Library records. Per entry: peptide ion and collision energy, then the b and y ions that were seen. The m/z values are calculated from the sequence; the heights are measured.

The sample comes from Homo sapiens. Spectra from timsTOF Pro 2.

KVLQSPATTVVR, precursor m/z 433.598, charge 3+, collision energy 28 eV
372.224 / 61 "y7 2+"; 373.256 / 42 "y3"; 463.769 / 86 "b9 2+"
469.313 / 36 "b4"; 474.303 / 77 "y4"; 556.345 / 100 "b5"
575.351 / 23 "y5"; 646.388 / 99 "y6"; 724.435 / 28 "b7"
743.441 / 50 "y7"; 825.483 / 46 "b8"

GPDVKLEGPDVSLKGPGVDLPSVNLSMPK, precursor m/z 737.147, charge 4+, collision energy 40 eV
369.177 / 73 "b4"; 375.206 / 8 "y3"; 486.763 / 100 "y9 2+"
497.272 / 61 "b5"; 575.322 / 81 "y5"; 610.356 / 69 "b6"
689.365 / 48 "y6"; 739.398 / 89 "b7"; 788.433 / 76 "y7"
796.420 / 74 "b8"; 875.466 / 76 "y8"; 930.989 / 79 "b19 2+"
972.518 / 70 "y9"; 987.531 / 74 "b20 2+"; 1079.573 / 70 "b22 2+"
1107.568 / 38 "b11"; 1307.684 / 40 "b13"

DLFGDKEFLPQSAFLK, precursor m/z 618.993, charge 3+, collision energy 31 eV
229.118 / 49 "b2"; 376.187 / 27 "b3"; 395.727 / 35 "y7 2+"
407.265 / 31 "y3"; 476.724 / 41 "b8 2+"; 478.302 / 30 "y4"
533.266 / 45 "b9 2+"; 548.235 / 43 "b5"; 565.334 / 47 "y5"
654.372 / 38 "y11 2+"; 676.330 / 42 "b6"; 693.393 / 54 "y6"
711.885 / 36 "y12 2+"; 740.396 / 42 "y13 2+"; 790.446 / 100 "y7"
805.373 / 42 "b7"; 813.930 / 33 "y14 2+"; 903.530 / 23 "y8"
952.441 / 78 "b8"; 1050.598 / 75 "y9"; 1065.525 / 19 "b9"
1179.641 / 17 "y10"

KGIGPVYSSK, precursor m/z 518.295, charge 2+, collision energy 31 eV
234.145 / 76 "y2"; 299.208 / 72 "b3"; 356.229 / 59 "b4"
484.240 / 67 "y4"; 552.350 / 38 "b6"; 583.309 / 73 "y5"
680.361 / 82 "y6"; 715.414 / 50 "b7"; 737.383 / 100 "y7"
802.446 / 33 "b8"; 850.467 / 41 "y8"; 889.478 / 77 "b9"
907.488 / 86 "y9"

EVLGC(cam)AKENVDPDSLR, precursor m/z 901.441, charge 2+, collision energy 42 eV
229.118 / 9 "b2"; 288.203 / 68 "y2"; 342.202 / 94 "b3"
399.224 / 96 "b4"; 490.262 / 49 "y4"; 801.410 / 97 "y7"
887.429 / 100 "b8"; 1460.680 / 9 "y13"; 1573.764 / 40 "y14"

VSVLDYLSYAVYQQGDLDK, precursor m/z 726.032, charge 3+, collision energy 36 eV
262.140 / 25 "y2"; 375.224 / 31 "y3"; 402.198 / 6 "y7 2+"
483.730 / 32 "y8 2+"; 490.251 / 24 "y4"; 514.287 / 31 "b5"
547.272 / 50 "y5"; 568.783 / 38 "y10 2+"; 650.314 / 29 "y11 2+"
675.331 / 100 "y6"; 677.350 / 27 "b6"; 750.372 / 27 "y13 2+"
790.435 / 21 "b7"; 803.389 / 22 "y7"; 831.904 / 28 "y14 2+"
877.467 / 25 "b8"; 966.453 / 35 "y8"; 1040.530 / 14 "b9"
1065.521 / 38 "y9"; 1111.567 / 18 "b10"; 1136.558 / 11 "y10"
1299.622 / 10 "y11"; 1386.654 / 15 "y12"

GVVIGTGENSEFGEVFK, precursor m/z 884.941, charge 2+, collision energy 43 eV
256.166 / 100 "b3"; 294.181 / 34 "y2"; 369.250 / 13 "b4"
393.250 / 29 "y3"; 522.292 / 29 "y4"; 527.319 / 19 "b6"
579.314 / 34 "y5"; 584.340 / 28 "b7"; 713.383 / 13 "b8"
726.382 / 37 "y6"; 827.426 / 6 "b9"; 855.425 / 25 "y7"
914.458 / 87 "b10"; 942.457 / 12 "y8"; 1043.500 / 11 "b11"
1056.500 / 15 "y9"; 1185.542 / 17 "y10"; 1190.569 / 15 "b12"
1242.564 / 34 "y11"; 1247.590 / 19 "b13"; 1343.611 / 21 "y12"
1376.633 / 19 "b14"; 1400.633 / 34 "y13"; 1513.717 / 20 "y14"
1622.770 / 6 "b16"

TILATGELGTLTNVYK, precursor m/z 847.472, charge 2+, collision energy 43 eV
215.139 / 29 "b2"; 310.176 / 17 "y2"; 328.223 / 42 "b3"
399.260 / 46 "b4"; 409.245 / 19 "y3"; 500.308 / 41 "b5"
523.287 / 28 "y4"; 557.329 / 20 "b6"; 624.335 / 38 "y5"
686.372 / 28 "b7"; 737.419 / 16 "y6"; 799.456 / 19 "b8"
838.467 / 43 "y7"; 856.477 / 18 "b9"; 895.488 / 100 "y8"
957.525 / 19 "b10"; 1008.572 / 50 "y9"; 1137.615 / 28 "y10"
1194.636 / 63 "y11"; 1295.684 / 10 "y12"; 1366.721 / 21 "y13"
1479.805 / 3 "y14"